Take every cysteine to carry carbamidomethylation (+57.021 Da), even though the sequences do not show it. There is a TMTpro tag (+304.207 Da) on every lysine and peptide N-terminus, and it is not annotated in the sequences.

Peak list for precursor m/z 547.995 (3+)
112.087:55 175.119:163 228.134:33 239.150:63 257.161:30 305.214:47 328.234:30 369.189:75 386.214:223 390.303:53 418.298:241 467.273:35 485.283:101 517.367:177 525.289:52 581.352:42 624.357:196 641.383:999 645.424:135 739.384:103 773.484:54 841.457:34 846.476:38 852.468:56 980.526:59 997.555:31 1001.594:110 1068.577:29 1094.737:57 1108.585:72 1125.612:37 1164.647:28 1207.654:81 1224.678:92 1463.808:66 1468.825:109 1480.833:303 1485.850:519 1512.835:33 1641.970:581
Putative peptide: IVQQLDVRPNR (secure, 99%)
PTMs: only the fixed ones
Matched intensity: 72%
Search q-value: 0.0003
From protein: Collagen alpha-3(VI) chain isoform X1 (COL6A3, A0A9F5IM57)
Residues: 1255-1265
Species: Python bivittatus
Precursor neutral mass: 1640.963 Da
Order not shown by the fragments: L5-D6, V7-R8, P9-N10
Matched peaks:
mz,ion
641.383,y5
1641.970,prec
418.298,b1
386.214,y3
624.357,y5-NH3
517.367,b2
175.119,y1
645.424,b3
1001.594,b6
739.384,y6-NH3
1224.678,y10
1207.654,y10-NH3
369.189,y3-NH3
1108.585,y9-NH3
980.526,y8-NH3
852.468,y7-NH3
112.087,imm(R-NH3)
773.484,b4
390.303,a1
525.289,y4-NH3
305.214,cleaved tag
1125.612,y9
467.273,internal VRPN
228.134,internal VQ
997.555,y8

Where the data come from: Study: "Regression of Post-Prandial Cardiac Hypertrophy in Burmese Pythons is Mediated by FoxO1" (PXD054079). Organism of origin: Python bivittatus. Sample details: material: heart ventricle tissue; mixed: pooled feeding timepoints (TMT multiplex). The protein sample was treated with trypsin for digestion. Acquisition instrument: Q Exactive HF-X. These are deconvoluted peaks, so an ion of higher charge, the precursor included, can appear at its 1+ m/z.